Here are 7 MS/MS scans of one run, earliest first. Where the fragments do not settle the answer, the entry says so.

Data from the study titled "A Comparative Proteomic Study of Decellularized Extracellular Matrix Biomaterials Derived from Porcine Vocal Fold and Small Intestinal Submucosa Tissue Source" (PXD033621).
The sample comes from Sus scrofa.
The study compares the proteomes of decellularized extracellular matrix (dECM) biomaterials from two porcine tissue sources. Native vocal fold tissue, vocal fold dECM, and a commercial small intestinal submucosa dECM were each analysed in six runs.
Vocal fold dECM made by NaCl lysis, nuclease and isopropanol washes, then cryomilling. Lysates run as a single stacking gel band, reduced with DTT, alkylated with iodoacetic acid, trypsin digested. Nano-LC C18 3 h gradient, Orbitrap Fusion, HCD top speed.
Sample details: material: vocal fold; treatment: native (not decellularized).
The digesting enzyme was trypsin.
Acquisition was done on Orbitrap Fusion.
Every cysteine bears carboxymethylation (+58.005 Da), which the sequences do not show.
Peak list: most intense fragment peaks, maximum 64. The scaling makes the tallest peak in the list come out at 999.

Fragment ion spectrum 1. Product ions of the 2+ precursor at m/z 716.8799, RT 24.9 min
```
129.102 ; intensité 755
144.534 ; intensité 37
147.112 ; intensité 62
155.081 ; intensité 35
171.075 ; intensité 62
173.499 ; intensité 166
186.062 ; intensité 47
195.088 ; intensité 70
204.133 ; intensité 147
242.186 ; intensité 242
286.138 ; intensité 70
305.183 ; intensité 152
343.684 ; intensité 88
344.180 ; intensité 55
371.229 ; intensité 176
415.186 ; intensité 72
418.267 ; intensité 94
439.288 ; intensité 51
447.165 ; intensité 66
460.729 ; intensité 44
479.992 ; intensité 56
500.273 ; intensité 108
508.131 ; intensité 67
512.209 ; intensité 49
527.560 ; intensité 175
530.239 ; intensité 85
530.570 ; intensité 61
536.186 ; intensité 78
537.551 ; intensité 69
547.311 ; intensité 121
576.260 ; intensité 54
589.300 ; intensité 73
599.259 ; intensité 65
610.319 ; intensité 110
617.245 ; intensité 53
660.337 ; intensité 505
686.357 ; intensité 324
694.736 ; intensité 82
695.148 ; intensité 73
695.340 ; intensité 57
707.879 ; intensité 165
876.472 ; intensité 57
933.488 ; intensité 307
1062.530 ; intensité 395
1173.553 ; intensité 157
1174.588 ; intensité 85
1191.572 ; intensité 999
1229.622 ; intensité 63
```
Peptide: IKEEGTEVELTGK
Chance of being right: 0.99
Identified fragments: 147.112 is y1 +K | 204.133 is y2 +G | 305.183 is y3 +T | 418.267 is y4 +L | 547.311 is y5 +E | 876.472 is y8 +TEV | 933.488 is y9 +G | 1062.530 is y10 +E | 1191.572 is y11 +E | 660.337 is y12^2 +K | 242.186 is b2 +IK | 371.229 is b3 +E | 500.273 is b4 +E | 1229.622 is b11 | 129.102 is y1-H2O | 1173.553 is y11-H2O | 707.879 is prec-H2O^2 | 344.180 is internal ELT

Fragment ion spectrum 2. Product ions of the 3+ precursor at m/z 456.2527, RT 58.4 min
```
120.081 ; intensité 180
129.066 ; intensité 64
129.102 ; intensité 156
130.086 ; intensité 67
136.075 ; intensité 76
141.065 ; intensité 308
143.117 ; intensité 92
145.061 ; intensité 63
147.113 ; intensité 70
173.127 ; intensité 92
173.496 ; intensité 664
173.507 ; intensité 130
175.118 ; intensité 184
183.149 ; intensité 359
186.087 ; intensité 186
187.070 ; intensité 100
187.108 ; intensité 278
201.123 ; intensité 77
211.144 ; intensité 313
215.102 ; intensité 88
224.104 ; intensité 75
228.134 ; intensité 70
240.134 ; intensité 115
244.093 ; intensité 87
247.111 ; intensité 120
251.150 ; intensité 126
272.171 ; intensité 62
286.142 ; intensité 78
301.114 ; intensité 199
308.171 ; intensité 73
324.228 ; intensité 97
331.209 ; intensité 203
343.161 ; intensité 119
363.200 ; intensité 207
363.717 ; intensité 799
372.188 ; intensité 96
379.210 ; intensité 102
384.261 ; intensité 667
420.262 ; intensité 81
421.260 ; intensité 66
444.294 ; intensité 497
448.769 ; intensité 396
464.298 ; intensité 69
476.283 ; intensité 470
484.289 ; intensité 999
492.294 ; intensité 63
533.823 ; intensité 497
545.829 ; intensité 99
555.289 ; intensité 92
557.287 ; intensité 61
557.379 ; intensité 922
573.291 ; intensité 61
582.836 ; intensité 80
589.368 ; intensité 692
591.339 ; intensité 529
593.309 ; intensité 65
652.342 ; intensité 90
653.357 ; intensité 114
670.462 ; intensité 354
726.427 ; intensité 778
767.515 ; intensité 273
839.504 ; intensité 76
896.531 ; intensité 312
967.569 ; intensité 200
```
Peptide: GGADVAGIHLLTSR
Chance of being right: 0.99
Identified fragments: 175.118 is y1 +R | 363.200 is y3 +TS | 476.283 is y4 +L | 589.368 is y5 +L | 726.427 is y6 +H | 363.717 is y6^2 | 839.504 is y7 +I | 420.262 is y7^2 | 896.531 is y8 +G | 448.769 is y8^2 | 967.569 is y9 +A | 484.289 is y9^2 | 533.823 is y10^2 +V | 591.339 is y11^2 +D | 186.087 is b3 +GGA | 301.114 is b4 +D | 129.066 is internal GA | 187.070 is internal AD | 187.108 is internal DV-CO | 215.102 is internal DV | 228.134 is internal VAG | 244.093 is internal GAD | 251.150 is internal IH | 286.142 is internal ADV | 308.171 is internal GIH | 343.161 is internal GADV | 379.210 is internal AGIH | 421.260 is internal GIHL

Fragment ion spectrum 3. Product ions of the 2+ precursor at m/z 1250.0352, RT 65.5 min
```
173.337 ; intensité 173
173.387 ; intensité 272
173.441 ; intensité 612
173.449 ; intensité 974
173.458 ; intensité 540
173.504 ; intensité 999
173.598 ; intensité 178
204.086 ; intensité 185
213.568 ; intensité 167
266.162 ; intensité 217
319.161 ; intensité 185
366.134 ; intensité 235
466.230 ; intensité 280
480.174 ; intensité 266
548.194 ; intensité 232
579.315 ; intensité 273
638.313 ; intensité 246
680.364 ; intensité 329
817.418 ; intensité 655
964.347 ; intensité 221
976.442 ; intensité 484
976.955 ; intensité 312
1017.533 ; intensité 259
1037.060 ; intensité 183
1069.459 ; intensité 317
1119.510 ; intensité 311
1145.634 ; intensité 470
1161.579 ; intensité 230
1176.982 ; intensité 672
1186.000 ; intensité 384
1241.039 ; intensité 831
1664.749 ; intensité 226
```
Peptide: TCVADESAENCDKSIHTLFGDK
Chance of being right: 0.50
Other contenders: TCVADESAENCDKSLHTLFGDK (0.50)
I/L variants: identical fragment masses.
Identified fragments for the first candidate: 319.161 is y3 +GDK | 466.230 is y4 +F | 579.315 is y5 +L | 680.364 is y6 +T | 817.418 is y7 +H | 1017.533 is y9 +SI | 1145.634 is y10 +K | 1664.749 is y14 | 976.442 is y17^2 +ESA | 1069.459 is y19^2 +AD | 548.194 is b5 | 964.347 is b9 | 1176.982 is b21^2 | 1241.039 is prec-H2O^2

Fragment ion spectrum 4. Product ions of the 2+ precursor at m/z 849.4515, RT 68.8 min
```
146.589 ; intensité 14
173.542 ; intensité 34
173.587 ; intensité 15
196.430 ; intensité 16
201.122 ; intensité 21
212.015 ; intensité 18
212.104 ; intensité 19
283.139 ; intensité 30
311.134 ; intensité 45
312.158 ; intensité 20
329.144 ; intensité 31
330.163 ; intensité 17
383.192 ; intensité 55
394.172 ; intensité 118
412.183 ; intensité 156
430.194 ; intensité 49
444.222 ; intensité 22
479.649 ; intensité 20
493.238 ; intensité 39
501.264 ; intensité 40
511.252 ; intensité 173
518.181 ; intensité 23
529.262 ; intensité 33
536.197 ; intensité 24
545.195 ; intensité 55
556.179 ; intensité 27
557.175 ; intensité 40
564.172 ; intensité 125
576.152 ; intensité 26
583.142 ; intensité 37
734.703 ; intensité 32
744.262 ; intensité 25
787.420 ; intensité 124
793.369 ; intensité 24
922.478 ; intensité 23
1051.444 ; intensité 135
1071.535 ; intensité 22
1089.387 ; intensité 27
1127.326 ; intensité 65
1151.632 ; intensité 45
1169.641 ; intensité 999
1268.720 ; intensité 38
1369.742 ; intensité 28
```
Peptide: EAQTVPATLPELEATK
Chance of being right: 0.90
Identified fragments: 787.420 is y7 | 1169.641 is y11 | 1268.720 is y12 +V | 329.144 is b3 +EAQ | 430.194 is b4 +T | 529.262 is b5 +V | 1151.632 is y11-H2O | 311.134 is b3-H2O | 412.183 is b4-H2O | 511.252 is b5-H2O | 501.264 is a5 | 201.122 is internal TV

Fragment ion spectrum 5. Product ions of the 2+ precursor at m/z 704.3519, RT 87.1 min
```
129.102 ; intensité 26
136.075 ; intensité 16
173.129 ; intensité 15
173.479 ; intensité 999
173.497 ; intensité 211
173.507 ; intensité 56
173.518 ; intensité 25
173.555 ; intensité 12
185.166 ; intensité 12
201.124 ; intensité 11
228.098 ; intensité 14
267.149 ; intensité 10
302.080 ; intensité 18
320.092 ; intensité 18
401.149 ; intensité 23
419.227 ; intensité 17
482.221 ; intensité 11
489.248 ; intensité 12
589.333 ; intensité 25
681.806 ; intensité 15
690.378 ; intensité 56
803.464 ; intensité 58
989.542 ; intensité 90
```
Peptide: GCTVWLTGLSGAGK
Chance of being right: 0.90
Identified fragments: 419.227 is y5 | 589.333 is y7 +GL | 690.378 is y8 +T | 803.464 is y9 +L | 989.542 is y10 +W | 320.092 is b3 +GCT | 129.102 is y1-H2O | 302.080 is b3-H2O | 401.149 is b4-H2O

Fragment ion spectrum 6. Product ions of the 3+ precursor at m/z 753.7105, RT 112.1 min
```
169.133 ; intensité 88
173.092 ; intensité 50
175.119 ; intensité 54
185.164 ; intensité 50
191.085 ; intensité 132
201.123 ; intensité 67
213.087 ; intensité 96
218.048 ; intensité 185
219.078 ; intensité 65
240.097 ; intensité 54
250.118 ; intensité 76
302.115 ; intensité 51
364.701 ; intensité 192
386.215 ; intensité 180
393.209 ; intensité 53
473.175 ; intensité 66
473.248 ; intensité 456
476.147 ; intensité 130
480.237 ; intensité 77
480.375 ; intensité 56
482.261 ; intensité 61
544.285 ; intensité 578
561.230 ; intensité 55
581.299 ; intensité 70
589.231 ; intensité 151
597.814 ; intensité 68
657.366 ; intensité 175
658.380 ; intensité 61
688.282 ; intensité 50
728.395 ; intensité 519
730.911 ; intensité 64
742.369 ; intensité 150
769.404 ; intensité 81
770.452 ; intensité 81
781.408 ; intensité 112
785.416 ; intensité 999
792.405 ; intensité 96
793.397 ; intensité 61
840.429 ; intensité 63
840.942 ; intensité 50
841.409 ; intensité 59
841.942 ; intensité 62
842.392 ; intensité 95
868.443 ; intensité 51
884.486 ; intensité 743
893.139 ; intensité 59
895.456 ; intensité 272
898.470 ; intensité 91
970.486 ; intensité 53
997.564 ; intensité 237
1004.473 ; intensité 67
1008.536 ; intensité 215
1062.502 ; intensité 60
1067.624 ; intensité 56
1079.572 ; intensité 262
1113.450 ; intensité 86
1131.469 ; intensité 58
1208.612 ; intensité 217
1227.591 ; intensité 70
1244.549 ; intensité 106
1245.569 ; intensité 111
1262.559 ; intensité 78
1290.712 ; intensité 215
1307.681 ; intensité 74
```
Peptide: GGCEAIVDTGTSLIVGPVEEVR
Chance of being right: 0.90
Identified fragments: 175.119 is y1 +R | 728.395 is y6 | 364.701 is y6^2 | 785.416 is y7 +G | 393.209 is y7^2 | 884.486 is y8 +V | 997.564 is y9 +I | 476.147 is b5 | 589.231 is b6 +I | 1262.559 is b13 | 1131.469 is b12-H2O | 1244.549 is b13-H2O
Further peaks fit a co-eluting peptide: LSVEALNSLTGEFK (2+), giving 201.123 is b2 | 781.408 is y7 | 895.456 is y8 | 1008.536 is y9 | 1079.572 is y10 | 1208.612 is y11 | 1307.681 is y12

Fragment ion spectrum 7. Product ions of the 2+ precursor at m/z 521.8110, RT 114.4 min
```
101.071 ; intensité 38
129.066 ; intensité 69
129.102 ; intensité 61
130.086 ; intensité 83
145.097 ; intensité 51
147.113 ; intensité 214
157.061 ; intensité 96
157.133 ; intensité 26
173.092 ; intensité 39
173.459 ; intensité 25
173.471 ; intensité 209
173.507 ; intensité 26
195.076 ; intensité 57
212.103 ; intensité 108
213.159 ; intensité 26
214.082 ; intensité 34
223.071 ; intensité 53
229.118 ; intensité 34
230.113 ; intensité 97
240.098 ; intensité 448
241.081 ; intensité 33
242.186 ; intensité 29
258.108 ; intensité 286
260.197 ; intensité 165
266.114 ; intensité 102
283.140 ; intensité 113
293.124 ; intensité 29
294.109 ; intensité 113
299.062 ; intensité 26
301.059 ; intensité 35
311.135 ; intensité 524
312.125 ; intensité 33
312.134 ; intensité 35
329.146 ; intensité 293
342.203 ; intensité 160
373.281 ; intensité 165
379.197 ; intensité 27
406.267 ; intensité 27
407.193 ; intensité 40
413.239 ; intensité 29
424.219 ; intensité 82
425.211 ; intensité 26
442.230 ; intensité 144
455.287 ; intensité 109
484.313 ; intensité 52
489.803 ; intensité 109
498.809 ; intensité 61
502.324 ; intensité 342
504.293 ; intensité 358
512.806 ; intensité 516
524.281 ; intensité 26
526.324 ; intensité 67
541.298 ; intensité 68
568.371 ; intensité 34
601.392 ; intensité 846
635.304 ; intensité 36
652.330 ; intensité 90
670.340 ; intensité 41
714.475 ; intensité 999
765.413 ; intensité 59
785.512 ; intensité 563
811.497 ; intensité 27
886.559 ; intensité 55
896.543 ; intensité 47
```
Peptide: ALEVQELLK
Chance of being right: 0.98
Identified fragments: 147.113 is y1 +K | 260.197 is y2 +L | 373.281 is y3 +L | 502.324 is y4 +E | 413.239 is b4 | 541.298 is b5 +Q | 670.340 is b6 +E | 129.102 is y1-H2O | 130.086 is y1-NH3 | 242.186 is y2-H2O | 484.313 is y4-H2O | 652.330 is b6-H2O | 765.413 is b7-H2O | 157.133 is a2 | 512.806 is prec-H2O^2 | 342.203 is internal LEV | 101.071 is Imm-Q